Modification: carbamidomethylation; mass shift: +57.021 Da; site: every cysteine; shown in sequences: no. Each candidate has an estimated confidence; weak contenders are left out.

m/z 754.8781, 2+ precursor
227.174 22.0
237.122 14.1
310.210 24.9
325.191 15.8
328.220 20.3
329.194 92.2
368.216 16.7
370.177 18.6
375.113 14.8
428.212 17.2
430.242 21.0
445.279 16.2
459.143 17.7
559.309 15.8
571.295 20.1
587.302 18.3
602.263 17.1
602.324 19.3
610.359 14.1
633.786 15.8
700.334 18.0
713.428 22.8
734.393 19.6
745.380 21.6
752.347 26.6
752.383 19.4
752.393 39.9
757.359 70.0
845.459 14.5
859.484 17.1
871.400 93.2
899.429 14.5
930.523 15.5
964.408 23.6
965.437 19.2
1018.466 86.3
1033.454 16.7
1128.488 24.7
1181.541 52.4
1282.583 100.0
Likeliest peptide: ILTYFNGENQPGR
Estimated confidence: 99%
Mods: none
Formula: C67H101N19O21
Monoisotopic mass: 1507.7419 Da
Error: -0.2 ppm
Matched intensity: 59%
Backbone bonds with an ion: 8 of 12
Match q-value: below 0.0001
Residues whose order the peaks leave open: N9-Q10, P11-R13
Ion assignments: 1282.583 -> y11 | 871.400 -> y8 | 329.194 -> y3 | 1018.466 -> y9 | 757.359 -> y7 | 1181.541 -> y10 | 752.393 -> b6 | 310.210 -> b3-18 | 227.174 -> b2 | 328.220 -> b3 | 571.295 -> y5 | 734.393 -> b6-18 | 370.177 -> y7-18^2 | 700.334 -> y6

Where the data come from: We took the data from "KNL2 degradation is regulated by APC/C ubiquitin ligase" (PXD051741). The sample is from Arabidopsis thaliana. The sample: extract: IgG bead affinity purification, in-gel tryptic digest. Digestion of the proteins employed trypsin. Instrument = maXis.